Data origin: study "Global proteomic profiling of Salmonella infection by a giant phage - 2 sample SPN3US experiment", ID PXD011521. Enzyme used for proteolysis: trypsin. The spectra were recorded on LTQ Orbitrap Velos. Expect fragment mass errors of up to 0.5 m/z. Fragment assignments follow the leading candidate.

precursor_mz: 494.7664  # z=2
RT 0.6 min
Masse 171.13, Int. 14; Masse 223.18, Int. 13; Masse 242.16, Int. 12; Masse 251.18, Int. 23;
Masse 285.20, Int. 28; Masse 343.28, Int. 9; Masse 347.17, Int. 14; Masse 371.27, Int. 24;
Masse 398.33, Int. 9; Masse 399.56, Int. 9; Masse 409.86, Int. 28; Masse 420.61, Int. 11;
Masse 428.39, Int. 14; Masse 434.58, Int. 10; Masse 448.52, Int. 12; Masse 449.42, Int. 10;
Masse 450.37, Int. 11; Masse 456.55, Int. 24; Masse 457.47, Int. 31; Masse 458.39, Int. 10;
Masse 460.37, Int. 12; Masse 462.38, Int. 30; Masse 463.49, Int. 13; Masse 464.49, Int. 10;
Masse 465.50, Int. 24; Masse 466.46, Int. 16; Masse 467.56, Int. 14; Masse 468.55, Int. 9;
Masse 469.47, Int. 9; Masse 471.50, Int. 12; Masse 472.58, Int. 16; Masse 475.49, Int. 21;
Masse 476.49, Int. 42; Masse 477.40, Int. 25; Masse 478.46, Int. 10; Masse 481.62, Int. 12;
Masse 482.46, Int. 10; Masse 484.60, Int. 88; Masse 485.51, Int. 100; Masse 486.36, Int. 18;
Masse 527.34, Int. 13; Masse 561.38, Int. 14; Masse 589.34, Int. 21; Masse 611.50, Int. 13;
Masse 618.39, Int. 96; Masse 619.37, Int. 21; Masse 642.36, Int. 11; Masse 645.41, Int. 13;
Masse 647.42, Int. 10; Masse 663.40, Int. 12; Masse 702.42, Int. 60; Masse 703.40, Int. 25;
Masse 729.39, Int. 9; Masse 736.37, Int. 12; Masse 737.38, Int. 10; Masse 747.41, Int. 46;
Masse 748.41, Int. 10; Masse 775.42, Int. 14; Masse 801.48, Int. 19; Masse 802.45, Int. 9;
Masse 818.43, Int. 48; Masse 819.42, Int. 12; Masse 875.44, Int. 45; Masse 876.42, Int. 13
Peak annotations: {"347.17": "y3", "462.38": "y4", "561.38": "y5", "618.39": "y6", "747.41": "y7", "818.43": "y8", "409.86": "y8++", "875.44": "y9", "171.13": "b2", "242.16": "b3", "371.27": "b4", "527.34": "b6", "642.36": "b7", "729.39": "b8", "343.28": "a4", "485.51": "precursor-H2O++", "463.49": "y4 iso1", "619.37": "y6 iso1", "748.41": "y7 iso1", "819.42": "y8 iso1", "876.42": "y9 iso1"}
Suggested sequence: LGAEGVDSLK, 99%
Modified residues: none
Intensity explained: 43%
Residues the ladder does not order: L9-K10